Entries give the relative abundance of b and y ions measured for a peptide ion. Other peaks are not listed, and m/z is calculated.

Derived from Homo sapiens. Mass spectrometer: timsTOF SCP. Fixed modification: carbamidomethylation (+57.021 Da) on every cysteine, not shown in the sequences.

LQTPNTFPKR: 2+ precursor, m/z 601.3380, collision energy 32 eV
* 343.198 (94) "b(3)"
* 648.383 (71) "y(5)"
* 762.426 (35) "y(6)"
* 859.478 (100) "y(7)"
* 960.526 (66) "y(8)"

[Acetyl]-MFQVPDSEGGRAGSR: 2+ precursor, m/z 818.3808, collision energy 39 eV
* 449.185 (100) "b(3)"
* 548.254 (87) "b(4)"
* 660.354 (55) "y(7)"
* 876.428 (23) "y(9)"
* 1088.508 (76) "y(11)"

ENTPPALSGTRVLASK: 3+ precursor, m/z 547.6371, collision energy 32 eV
* 244.093 (47) "b(2)"
* 459.772 (37) "y(9)^2+"
* 516.314 (16) "y(10)^2+"
* 517.334 (38) "y(5)"
* 551.833 (52) "y(11)^2+"
* 600.359 (46) "y(12)^2+"
* 648.885 (100) "y(13)^2+"
* 918.537 (17) "y(9)"
* 1031.621 (20) "y(10)"
* 1199.711 (29) "y(12)"

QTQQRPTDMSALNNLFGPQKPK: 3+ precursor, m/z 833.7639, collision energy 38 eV
* 571.819 (88) "y(10)^2+"
* 587.269 (97) "b(10)^2+"
* 597.372 (48) "y(5)"
* 622.788 (60) "b(11)^2+"
* 654.393 (77) "y(6)"
* 707.396 (100) "y(13)^2+"
* 736.352 (69) "b(13)^2+"
* 801.462 (43) "y(7)"
* 849.915 (84) "b(15)^2+"
* 914.546 (53) "y(8)"
* 1028.589 (54) "y(9)"
* 1135.589 (35) "y(20)^2+"
* 1186.113 (8) "y(21)^2+"

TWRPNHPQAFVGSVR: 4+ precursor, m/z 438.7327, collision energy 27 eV
* 274.187 (34) "y(2)"
* 361.219 (46) "y(3)"
* 396.699 (51) "b(6)^2+"
* 418.241 (100) "y(4)"
* 444.235 (22) "b(3)"
* 445.225 (19) "b(7)^2+"
* 509.254 (81) "b(8)^2+"
* 517.309 (61) "y(5)"
* 544.773 (33) "b(9)^2+"
* 606.318 (35) "y(11)^2+"
* 618.307 (52) "b(10)^2+"
* 655.331 (31) "b(5)"
* 664.378 (26) "y(6)"
* 792.390 (27) "b(6)"

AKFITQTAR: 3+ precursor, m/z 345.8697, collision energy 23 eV
* 345.201 (100) "y(6)^2+"
* 347.208 (34) "b(3)"
* 418.735 (62) "y(7)^2+"
* 689.394 (41) "y(6)"
* 689.398 (69) "b(6)"

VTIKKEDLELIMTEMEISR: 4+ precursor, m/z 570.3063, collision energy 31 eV
* 262.151 (49) "y(2)"
* 375.235 (41) "y(3)"
* 407.737 (5) "b(7)^2+"
* 504.278 (100) "y(4)"
* 528.800 (67) "b(9)^2+"
* 585.342 (49) "b(10)^2+"
* 635.318 (45) "y(5)"
* 641.884 (46) "b(11)^2+"
* 699.440 (22) "b(6)"
* 757.929 (72) "b(13)^2+"
* 764.361 (43) "y(6)"
* 865.408 (19) "y(7)"
* 927.551 (52) "b(8)"
* 996.449 (25) "y(8)"
* 1056.594 (27) "b(9)"
* 1169.678 (18) "b(10)"

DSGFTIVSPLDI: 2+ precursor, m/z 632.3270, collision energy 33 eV
* 247.129 (81) "y(2)"
* 260.088 (64) "b(3)"
* 360.213 (100) "y(3)"
* 407.156 (75) "b(4)"
* 457.266 (73) "y(4)"
* 508.204 (45) "b(5)"
* 544.298 (83) "y(5)"
* 621.288 (93) "b(6)"
* 643.366 (43) "y(6)"
* 720.356 (37) "b(7)"
* 756.450 (64) "y(7)"
* 807.388 (58) "b(8)"

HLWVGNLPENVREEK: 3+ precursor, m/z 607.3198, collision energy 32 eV
* 251.150 (49) "b(2)"
* 276.155 (76) "y(2)"
* 387.709 (91) "y(6)^2+"
* 437.230 (40) "b(3)"
* 500.757 (92) "y(8)^2+"
* 536.298 (35) "b(4)"
* 557.299 (70) "y(9)^2+"
* 561.299 (75) "y(4)"
* 593.319 (71) "b(5)"
* 642.831 (51) "y(11)^2+"
* 692.365 (98) "y(12)^2+"
* 707.362 (51) "b(6)"
* 708.381 (57) "b(12)^2+"
* 772.902 (63) "b(13)^2+"
* 774.410 (73) "y(6)"
* 785.405 (54) "y(13)^2+"
* 820.446 (20) "b(7)"
* 837.423 (40) "b(14)^2+"
* 841.947 (100) "y(14)^2+"
* 903.453 (52) "y(7)"
* 1000.506 (76) "y(8)"
* 1383.723 (34) "y(12)"

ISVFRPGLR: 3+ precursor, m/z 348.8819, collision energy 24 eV
* 345.224 (26) "y(3)"
* 373.227 (7) "y(6)^2+"
* 422.761 (47) "y(7)^2+"
* 442.277 (43) "y(4)"
* 466.277 (100) "y(8)^2+"
* 598.378 (20) "y(5)"
* 700.414 (18) "b(6)"
* 745.447 (12) "y(6)"
* 757.436 (16) "b(7)"
* 844.515 (11) "y(7)"

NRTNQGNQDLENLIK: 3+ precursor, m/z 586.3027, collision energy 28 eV
* 393.186 (82) "b(7)^2+"
* 457.215 (100) "b(8)^2+"
* 486.242 (45) "b(4)"
* 487.324 (63) "y(4)"
* 514.729 (75) "b(9)^2+"
* 614.300 (51) "b(5)"
* 616.366 (20) "y(5)"
* 636.333 (86) "y(11)^2+"
* 729.451 (43) "y(6)"
* 785.365 (41) "b(7)"
* 844.477 (13) "y(7)"
* 1028.450 (43) "b(9)"

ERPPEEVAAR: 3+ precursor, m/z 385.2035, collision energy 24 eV
* 246.156 (55) "y(2)"
* 286.151 (52) "b(2)"
* 317.193 (100) "y(3)"
* 383.204 (35) "b(3)"
* 416.262 (92) "y(4)"
* 434.730 (21) "y(8)^2+"
* 480.257 (40) "b(4)"
* 545.304 (53) "y(5)"
* 609.299 (59) "b(5)"
* 674.347 (45) "y(6)"
* 738.342 (60) "b(6)"
* 771.400 (33) "y(7)"

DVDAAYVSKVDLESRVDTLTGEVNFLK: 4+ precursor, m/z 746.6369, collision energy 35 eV
* 330.130 (40) "b(3)"
* 401.167 (65) "b(4)"
* 454.248 (79) "y(8)^2+"
* 472.204 (43) "b(5)"
* 521.308 (48) "y(4)"
* 620.377 (32) "y(5)"
* 635.267 (68) "b(6)"
* 749.419 (29) "y(6)"
* 806.441 (45) "y(7)"
* 824.912 (48) "b(15)^2+"
* 854.449 (69) "y(15)^2+"
* 907.488 (64) "y(8)"
* 910.991 (57) "y(16)^2+"
* 949.463 (27) "b(9)"
* 968.505 (47) "y(17)^2+"
* 982.484 (7) "b(18)^2+"
* 1018.039 (100) "y(18)^2+"
* 1578.849 (6) "y(14)"

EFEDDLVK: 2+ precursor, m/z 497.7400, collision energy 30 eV
* 359.265 (35) "y(3)"
* 474.292 (64) "y(4)"
* 589.319 (100) "y(5)"
* 718.362 (56) "y(6)"
* 865.430 (47) "y(7)"